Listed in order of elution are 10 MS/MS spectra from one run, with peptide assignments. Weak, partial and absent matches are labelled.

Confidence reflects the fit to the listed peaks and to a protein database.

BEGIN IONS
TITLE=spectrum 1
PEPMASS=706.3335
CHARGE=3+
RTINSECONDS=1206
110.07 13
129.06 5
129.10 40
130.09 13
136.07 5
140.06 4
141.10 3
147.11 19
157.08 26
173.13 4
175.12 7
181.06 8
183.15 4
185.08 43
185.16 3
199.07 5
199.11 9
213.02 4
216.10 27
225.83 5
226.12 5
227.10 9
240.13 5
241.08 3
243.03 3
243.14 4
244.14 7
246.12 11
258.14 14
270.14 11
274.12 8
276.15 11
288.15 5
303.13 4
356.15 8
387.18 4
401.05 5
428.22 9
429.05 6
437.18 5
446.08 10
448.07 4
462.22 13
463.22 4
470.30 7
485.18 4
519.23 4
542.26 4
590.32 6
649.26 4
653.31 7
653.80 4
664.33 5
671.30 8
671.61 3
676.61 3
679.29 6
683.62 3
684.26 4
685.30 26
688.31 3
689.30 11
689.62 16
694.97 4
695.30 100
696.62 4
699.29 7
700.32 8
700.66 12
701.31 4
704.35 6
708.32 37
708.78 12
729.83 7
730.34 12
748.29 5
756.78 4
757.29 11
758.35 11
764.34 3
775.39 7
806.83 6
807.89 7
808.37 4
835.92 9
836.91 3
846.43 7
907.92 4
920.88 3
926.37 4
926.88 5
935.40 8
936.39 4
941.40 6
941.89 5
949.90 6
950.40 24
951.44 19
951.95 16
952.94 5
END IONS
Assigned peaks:
147.11  y1
276.15  y2
462.22  y4
590.32  y5
704.35  y6
775.39  y7
846.43  y8
758.35  y13++
807.89  y14++
951.44  y17++
216.10  b2
303.13  b3
129.10  y1-H2O
130.09  y1-NH3
258.14  y2-H2O
387.18  y3-H2O
701.31  y12-NH3++
199.07  b2-NH3
700.32  precursor-H2O+++
700.66  precursor-NH3+++
270.14  int SSI-H2O
288.15  int SSI
Peptide call: SQSSIVPE(cam)EEQAANKGEEK
Chance of being right: 25%
Lower-ranked matches: SQSSIVPEE(cam)EQAANKGEEK 25%; SQSSIVPEEE(cam)QAANKGEEK 25%
The fragments leave the site open.

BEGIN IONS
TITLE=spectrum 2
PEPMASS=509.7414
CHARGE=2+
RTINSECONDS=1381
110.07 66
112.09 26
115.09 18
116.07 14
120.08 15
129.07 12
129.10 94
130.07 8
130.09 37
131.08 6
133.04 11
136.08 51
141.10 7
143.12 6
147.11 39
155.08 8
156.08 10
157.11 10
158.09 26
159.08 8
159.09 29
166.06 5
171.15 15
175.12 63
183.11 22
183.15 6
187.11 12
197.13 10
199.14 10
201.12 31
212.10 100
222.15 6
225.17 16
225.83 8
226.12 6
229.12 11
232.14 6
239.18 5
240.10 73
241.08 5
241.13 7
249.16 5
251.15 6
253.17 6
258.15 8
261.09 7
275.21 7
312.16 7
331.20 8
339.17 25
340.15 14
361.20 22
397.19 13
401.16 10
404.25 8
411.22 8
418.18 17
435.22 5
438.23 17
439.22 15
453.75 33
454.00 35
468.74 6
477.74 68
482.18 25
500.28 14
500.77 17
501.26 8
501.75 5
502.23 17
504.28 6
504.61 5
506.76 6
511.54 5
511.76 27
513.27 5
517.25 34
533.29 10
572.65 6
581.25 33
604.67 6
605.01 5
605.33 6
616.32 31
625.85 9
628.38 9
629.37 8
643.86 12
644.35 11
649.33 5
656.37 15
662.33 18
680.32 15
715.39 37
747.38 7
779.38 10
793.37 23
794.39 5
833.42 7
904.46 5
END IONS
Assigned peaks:
175.12  y1
482.18  y3
581.25  y4
680.32  y5
240.10  b2
339.17  b3
438.23  b4
157.11  y1-H2O
158.09  y1-NH3
418.18  y3-CH4SO
517.25  y4-CH4SO
616.32  y5-CH4SO
715.39  y6-CH4SO
212.10  a2
477.74  precursor-CH4SO++
112.09  imm. R-NH3
133.04  imm. C(cam)
Peptide call: QE(-h2o)VVVC(cam)M(ox)R
Chance of being right: 85%

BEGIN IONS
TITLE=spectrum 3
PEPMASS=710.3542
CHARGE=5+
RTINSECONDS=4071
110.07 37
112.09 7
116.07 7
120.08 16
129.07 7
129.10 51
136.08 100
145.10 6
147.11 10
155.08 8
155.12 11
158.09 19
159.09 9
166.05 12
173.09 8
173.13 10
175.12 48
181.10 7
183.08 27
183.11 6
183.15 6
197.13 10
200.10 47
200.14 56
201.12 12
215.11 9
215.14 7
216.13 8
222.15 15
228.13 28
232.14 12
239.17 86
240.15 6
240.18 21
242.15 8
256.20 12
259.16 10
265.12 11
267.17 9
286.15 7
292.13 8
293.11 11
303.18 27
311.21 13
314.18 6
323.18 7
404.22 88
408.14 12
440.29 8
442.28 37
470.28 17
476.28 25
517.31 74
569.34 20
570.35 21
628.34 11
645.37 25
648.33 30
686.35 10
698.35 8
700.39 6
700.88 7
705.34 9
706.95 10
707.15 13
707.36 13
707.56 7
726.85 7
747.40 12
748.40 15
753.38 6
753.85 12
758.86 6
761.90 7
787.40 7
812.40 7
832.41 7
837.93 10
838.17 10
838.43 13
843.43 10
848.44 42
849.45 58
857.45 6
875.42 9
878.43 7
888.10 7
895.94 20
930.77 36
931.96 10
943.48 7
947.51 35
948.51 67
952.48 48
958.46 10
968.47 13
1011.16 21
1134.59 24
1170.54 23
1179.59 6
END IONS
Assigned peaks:
175.12  y1
958.46  y8
1170.54  y10
753.85  y13++
228.13  b2
158.09  y1-NH3
875.42  b8-NH3
200.14  a2
110.07  imm. H
112.09  imm. R-NH3
120.08  imm. F
136.08  imm. Y
Peptide call: INMSGYILFSSEMRAVIKAQHPDYSFGELSR isolated at M+1
Chance of being right: 60%

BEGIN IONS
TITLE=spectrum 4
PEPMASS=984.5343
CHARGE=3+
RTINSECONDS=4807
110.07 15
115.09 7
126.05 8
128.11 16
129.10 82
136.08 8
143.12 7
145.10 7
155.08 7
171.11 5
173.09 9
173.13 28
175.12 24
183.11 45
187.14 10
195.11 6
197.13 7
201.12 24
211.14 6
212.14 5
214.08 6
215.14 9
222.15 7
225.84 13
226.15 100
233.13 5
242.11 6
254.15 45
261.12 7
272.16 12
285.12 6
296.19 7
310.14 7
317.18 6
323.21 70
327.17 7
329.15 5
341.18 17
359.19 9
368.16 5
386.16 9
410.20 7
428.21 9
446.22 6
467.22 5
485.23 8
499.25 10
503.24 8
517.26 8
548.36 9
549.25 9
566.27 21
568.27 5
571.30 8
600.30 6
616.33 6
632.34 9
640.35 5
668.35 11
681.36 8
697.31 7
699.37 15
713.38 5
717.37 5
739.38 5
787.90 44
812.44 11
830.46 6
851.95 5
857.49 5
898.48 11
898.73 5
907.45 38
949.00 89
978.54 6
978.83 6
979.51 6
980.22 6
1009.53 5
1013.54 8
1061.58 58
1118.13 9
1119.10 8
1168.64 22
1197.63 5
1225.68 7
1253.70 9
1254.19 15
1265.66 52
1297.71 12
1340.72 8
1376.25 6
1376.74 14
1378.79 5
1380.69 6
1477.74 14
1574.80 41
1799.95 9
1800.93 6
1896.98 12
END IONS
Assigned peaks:
145.10  y3++
1340.72  y26++
1376.25  y27++
201.12  b2
272.16  b3
359.19  b4
713.38  b8
812.44  b9
129.10  y1-H2O
1061.58  y20-H2O++
183.11  b2-H2O
254.15  b3-H2O
341.18  b4-H2O
173.13  a2
978.54  precursor-H2O+++
Peptide call: TVASPGVTVEEAVE(cam)QIDIGGVTLLRAAAK
Chance of being right: 10%
Lower-ranked matches: TVASPGVTVEEAVEQID(cam)IGGVTLLRAAAK 10%; TVASPGVTVE(cam)EAVEQIDIGGVTLLRAAAK 5%; TVASPGVTVEE(cam)AVEQIDIGGVTLLRAAAK 5%
The fragments leave the site open.

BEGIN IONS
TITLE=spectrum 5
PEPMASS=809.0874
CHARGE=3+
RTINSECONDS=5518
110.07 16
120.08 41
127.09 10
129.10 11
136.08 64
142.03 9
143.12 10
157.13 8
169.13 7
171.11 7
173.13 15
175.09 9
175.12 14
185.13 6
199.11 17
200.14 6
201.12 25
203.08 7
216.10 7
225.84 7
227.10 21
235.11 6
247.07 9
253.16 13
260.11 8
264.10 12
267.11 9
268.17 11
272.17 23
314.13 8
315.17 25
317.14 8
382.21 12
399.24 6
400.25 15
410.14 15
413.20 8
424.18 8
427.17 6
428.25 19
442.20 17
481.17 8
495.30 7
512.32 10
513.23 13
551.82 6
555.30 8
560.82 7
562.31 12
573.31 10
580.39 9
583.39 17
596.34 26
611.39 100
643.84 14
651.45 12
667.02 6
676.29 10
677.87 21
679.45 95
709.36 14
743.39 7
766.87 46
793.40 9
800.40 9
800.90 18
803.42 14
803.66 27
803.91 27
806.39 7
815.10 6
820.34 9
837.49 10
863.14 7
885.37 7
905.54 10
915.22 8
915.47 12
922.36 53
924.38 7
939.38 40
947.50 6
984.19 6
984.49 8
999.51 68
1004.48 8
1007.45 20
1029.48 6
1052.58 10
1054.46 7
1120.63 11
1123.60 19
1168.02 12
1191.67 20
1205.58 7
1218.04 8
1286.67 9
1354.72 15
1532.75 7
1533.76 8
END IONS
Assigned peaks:
399.24  b3
512.32  b4
611.39  b5
837.49  b7
1052.58  b9
1123.60  b10
562.31  b10++
1286.67  b11
643.84  b11++
129.10  y1-H2O
253.16  b2-NH3
127.09  b2-NH3++
382.21  b3-NH3
495.30  b4-NH3
583.39  a5
314.13  int PES
413.20  int VPES
513.23  int PESQA
676.29  int PESQAY
120.08  imm. F
136.08  imm. Y
Peptide call: IRELVPESQAYM(ox)DLLAFERK isolated at M+1
Chance of being right: 55%

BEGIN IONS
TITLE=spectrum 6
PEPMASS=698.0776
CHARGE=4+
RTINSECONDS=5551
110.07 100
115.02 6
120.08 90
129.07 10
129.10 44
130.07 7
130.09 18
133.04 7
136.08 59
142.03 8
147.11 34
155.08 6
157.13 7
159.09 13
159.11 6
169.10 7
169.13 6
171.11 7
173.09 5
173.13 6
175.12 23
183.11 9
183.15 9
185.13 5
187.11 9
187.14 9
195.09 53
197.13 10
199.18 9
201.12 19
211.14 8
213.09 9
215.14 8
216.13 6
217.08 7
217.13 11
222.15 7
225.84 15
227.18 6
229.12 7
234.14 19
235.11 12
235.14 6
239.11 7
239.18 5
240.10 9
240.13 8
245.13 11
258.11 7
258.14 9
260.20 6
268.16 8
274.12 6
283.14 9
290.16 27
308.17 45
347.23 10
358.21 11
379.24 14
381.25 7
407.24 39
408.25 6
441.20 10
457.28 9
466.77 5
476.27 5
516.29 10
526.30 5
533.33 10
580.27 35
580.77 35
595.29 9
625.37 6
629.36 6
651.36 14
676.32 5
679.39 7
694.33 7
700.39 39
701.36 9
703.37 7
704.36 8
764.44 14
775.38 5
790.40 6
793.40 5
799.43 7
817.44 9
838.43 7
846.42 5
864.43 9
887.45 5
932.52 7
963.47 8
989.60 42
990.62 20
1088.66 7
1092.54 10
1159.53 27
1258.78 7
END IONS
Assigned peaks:
147.11  y1
476.27  y4
790.40  y8
258.14  b2
694.33  b5
793.40  b6
864.43  b7
1092.54  b9
129.10  y1-H2O
130.09  y1-NH3
701.36  y7-H2O
240.13  b2-H2O
676.32  b5-H2O
775.38  b6-H2O
846.42  b7-H2O
120.08  imm. F
133.04  imm. C(cam)
136.08  imm. Y
Peptide call: EKLC(cam)YVALDFEQEMATAAS(-h2o)SSSLEK
Chance of being right: 10%
Lower-ranked matches: EKLC(cam)YVALDFEQEMATAASS(-h2o)SSLEK 10%; EKLC(cam)YVALDFEQEMATAASSS(-h2o)SLEK 10%
The fragments leave the site open.

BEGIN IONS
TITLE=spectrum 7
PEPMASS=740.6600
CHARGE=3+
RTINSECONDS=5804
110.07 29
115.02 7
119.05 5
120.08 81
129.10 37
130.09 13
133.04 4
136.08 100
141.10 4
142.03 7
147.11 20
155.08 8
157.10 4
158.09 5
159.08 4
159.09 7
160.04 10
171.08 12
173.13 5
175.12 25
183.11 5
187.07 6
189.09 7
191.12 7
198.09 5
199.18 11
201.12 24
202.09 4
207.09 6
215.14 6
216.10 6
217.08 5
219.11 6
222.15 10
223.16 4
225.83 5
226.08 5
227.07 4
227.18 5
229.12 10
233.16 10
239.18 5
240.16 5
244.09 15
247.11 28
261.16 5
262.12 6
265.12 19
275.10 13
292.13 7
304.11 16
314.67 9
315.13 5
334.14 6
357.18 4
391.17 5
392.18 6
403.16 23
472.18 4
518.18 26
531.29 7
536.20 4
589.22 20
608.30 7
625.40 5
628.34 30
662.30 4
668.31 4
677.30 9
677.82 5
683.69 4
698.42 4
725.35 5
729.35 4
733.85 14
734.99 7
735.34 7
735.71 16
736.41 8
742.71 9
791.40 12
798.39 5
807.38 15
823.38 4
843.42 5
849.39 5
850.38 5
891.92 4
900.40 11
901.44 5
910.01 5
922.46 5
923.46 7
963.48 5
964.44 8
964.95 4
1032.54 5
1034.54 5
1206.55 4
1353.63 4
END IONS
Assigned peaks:
207.09  y2
1206.55  y11
677.30  y12++
733.85  y13++
807.38  y14++
900.40  y16++
964.44  y17++
536.20  b4
189.09  y2-H2O
304.11  y3-H2O
668.31  y12-H2O++
725.35  y13-NH3++
275.10  b2-H2O
403.16  b3-H2O
518.18  b4-H2O
589.22  b5-H2O
849.39  b7-H2O
850.38  b7-NH3
265.12  a2
734.99  precursor-NH3+++
315.13  int QDA
334.14  int DAF
120.08  imm. F
136.08  imm. Y
Peptide call: EYQDAFLFNE(-h2o)LKGETMDTS
Chance of being right: 25%
Lower-ranked matches: EYQDAFLFNELKGE(-h2o)TMDTS 25%; EYQDAFLFNELKGETMDT(-h2o)S 10%; EYQDAFLFNELKGETMDTS(-h2o) 10%
The fragments leave the site open.

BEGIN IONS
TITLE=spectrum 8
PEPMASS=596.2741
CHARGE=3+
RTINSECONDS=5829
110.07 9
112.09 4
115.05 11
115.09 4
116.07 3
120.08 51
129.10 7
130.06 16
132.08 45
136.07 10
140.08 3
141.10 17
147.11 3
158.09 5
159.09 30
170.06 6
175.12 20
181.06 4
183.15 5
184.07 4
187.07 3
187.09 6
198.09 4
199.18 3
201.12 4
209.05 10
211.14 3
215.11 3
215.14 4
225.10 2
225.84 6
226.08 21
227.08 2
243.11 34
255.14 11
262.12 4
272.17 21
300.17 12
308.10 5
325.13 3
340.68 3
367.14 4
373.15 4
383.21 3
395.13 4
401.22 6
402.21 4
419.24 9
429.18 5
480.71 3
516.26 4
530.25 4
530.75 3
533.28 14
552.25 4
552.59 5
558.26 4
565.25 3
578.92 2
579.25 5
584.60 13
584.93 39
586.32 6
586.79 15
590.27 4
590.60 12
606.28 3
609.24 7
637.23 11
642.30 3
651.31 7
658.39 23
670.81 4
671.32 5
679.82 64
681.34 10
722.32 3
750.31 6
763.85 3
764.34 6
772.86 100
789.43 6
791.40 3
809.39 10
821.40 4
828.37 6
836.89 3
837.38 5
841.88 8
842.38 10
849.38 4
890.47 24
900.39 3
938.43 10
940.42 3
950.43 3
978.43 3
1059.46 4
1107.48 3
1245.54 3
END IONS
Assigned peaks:
175.12  y1
272.17  y2
419.24  y3
533.28  y4
340.68  y5++
809.39  y6
938.43  y7
651.31  y10++
679.82  y11++
772.86  y12++
836.89  y13++
558.26  y13+++
243.11  b2
429.18  b3
637.23  b5
750.31  b6
849.38  b7
978.43  b8
1107.48  b9
158.09  y1-NH3
255.14  y2-NH3
402.21  y3-NH3
516.26  y4-NH3
642.30  y10-H2O++
670.81  y11-H2O++
671.32  y11-NH3++
763.85  y12-H2O++
764.34  y12-NH3++
828.37  y13-NH3++
225.10  b2-H2O
226.08  b2-NH3
215.11  a2
609.24  a5
722.32  a6
950.43  a8
590.27  precursor-H2O+++
590.60  precursor-NH3+++
181.06  int GE(na)-CO
209.05  int GE(na)
262.12  int FN
395.13  int WGE(na)
112.09  imm. R-NH3
120.08  imm. F
159.09  imm. W
Peptide call: NQWGEIVEEFNFPR + a sodium ion in place of a proton (+21.982 Da) (site open)
Chance of being right: 90%

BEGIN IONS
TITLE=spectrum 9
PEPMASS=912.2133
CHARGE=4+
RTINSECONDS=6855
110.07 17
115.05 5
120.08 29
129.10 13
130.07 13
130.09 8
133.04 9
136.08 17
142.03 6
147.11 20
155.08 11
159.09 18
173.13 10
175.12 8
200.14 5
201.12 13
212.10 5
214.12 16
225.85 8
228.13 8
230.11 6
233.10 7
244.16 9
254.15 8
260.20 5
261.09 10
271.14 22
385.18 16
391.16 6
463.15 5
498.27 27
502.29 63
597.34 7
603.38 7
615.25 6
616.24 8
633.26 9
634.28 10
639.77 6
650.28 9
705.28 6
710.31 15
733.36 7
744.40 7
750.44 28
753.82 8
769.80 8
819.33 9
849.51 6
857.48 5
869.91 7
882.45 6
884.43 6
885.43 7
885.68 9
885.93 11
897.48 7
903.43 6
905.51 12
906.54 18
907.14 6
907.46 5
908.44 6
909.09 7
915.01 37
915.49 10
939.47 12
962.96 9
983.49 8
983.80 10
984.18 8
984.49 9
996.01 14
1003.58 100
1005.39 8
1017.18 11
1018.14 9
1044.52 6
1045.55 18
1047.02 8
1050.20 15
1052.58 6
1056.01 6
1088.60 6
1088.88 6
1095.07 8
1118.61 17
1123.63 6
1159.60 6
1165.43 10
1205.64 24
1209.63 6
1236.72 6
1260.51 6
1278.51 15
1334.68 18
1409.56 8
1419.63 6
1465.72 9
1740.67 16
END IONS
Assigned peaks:
147.11  y1
244.16  y2
905.51  y8
1052.58  y9
882.45  y15++
939.47  y16++
996.01  y17++
1045.55  y18++
1095.07  y19++
1209.63  y21++
983.49  y26+++
1017.18  y27+++
1050.20  y28+++
115.05  b1
214.12  b2
271.14  b3
385.18  b4
498.27  b5
597.34  b6
129.10  y1-H2O
130.09  y1-NH3
1465.72  y26-H2O++
110.07  imm. H
120.08  imm. F
133.04  imm. C(cam)
Peptide call: (carb)-AVGNIVTGTDEQTQVVLNC(cam)DVLSHFPNLLSHPK
Chance of being right: 85%

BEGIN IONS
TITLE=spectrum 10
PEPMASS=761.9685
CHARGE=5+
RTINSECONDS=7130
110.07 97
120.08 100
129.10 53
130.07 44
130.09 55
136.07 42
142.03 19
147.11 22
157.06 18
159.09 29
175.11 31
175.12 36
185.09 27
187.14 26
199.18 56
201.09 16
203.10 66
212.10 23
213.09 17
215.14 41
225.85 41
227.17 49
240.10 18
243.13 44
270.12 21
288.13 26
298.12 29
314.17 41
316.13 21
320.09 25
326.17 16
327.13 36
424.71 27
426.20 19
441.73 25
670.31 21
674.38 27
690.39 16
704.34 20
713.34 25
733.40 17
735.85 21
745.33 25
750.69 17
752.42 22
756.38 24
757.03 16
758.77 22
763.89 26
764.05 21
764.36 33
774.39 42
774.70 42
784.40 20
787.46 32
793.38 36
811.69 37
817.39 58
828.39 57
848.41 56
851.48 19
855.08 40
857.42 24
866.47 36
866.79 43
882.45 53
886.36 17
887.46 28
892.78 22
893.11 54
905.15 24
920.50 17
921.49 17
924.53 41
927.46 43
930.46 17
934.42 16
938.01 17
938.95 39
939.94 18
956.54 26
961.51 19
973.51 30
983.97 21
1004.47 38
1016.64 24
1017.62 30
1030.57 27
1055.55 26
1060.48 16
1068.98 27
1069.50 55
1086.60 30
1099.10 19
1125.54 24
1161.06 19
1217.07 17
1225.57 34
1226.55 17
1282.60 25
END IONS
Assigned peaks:
175.12  y1
828.39  y7
927.46  y8
1055.55  y9
735.85  y12++
793.38  y13++
857.42  y14++
938.95  y15++
1004.47  y16++
1068.98  y17++
1125.54  y18++
750.69  y18+++
1161.06  y19++
1225.57  y20++
817.39  y20+++
855.08  y21+++
892.78  y22+++
930.46  y23+++
316.13  b2
848.41  y14-H2O++
1060.48  y17-NH3++
298.12  b2-H2O
886.36  b7-H2O
1217.07  b20-H2O++
288.13  a2
314.17  int LEA
110.07  imm. H
136.07  imm. Y
159.09  imm. W
893.11  y22+++ iso1
Peptide call: EWTEQETLLLLEALEMYKDDWNKVSEH(cam)VGSR
Chance of being right: 55%
Lower-ranked matches: EWTEQETLLLLEALEMYKDDWNKVSE(cam)HVGSR 15%
The fragments leave the site open.

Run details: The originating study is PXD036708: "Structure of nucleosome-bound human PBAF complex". Species sampled: Homo sapiens. Structural study of the recombinant 13-subunit human PBAF chromatin remodeling complex bound to an in vitro acetylated nucleosome in the ADP-BeF3 state. Cross-linking mass spectrometry of the PBAF-nucleosome complex supported cryo-EM model building; the three runs are repeat injections of one cross-linked sample. Conditions of this sample: strain: Expi293F; material: purified recombinant PBAF complex bound to acetylated nucleosome; treatment: DSS cross-linking with ADP-BeF3. Proteolysis was carried out with trypsin. Instrument = Q Exactive; fragmentation = HCD.